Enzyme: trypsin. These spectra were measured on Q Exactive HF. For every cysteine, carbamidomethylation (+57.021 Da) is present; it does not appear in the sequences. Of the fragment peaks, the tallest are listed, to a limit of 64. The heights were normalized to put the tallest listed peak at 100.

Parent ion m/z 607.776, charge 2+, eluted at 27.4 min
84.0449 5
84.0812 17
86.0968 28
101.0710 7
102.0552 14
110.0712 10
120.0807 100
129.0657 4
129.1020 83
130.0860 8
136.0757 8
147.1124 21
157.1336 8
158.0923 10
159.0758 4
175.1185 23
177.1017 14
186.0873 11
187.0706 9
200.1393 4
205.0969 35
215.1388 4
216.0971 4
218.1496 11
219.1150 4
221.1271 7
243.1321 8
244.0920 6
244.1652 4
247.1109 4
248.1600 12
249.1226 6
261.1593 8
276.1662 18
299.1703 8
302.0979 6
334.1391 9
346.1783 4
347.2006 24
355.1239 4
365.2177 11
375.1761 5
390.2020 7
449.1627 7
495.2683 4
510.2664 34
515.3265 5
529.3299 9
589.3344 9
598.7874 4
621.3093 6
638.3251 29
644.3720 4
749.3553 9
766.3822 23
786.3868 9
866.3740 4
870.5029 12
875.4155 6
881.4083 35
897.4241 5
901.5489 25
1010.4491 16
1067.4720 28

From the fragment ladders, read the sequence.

The precursor ion (m/z 607.776, charge 2+) has a neutral mass of 1213.537 Da.

Reading from the C-terminal end, the y series starts at water plus a proton (19.018):
y1 175.1185: +156.1007 = R
y2 276.1662: +101.0477 = T
y3 347.2006: +71.0344 = A
y4 510.2664: +163.0658 = Y
y5 638.3251: +128.0587 = Q
y6 766.3822: +128.0571 = Q
y7 881.4083: +115.0261 = D
y8 1010.4491: +129.0408 = E
y9 1067.4720: +57.0229 = G
From the final y ion to the whole peptide (MH+): 147.07 = F

b ions read from the N-terminal end; the starting point is a proton (1.007):
b2 205.0969: +204.0896 = possibly F + G (order not shown)
b3 334.1391: +129.0422 = E
b4 449.1627: +115.0236 = D

Result: FGEDQQYATR, 1213.536 Da (calculated).

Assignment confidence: near certain, 99%
Fragment matches:
- y1, 175.12
- y2, 276.17
- y3, 347.20
- y4, 510.27
- y5, 638.33
- y6, 766.38
- y7, 881.41
- y8, 1010.45
- y9, 1067.47
- b2, 205.10
- b3, 334.14
- b4, 449.16
- y1-NH3, 158.09
- y6-NH3, 749.36
- a2, 177.10
- internal GE-CO, 159.08
- internal GE, 187.07
- internal DQ-CO, 216.10
- internal DQ, 244.09
- internal GED, 302.10
- imm(E-H2O), 84.04
- imm(Q), 101.07
- imm(E), 102.06
- imm(F), 120.08
- imm(Y), 136.08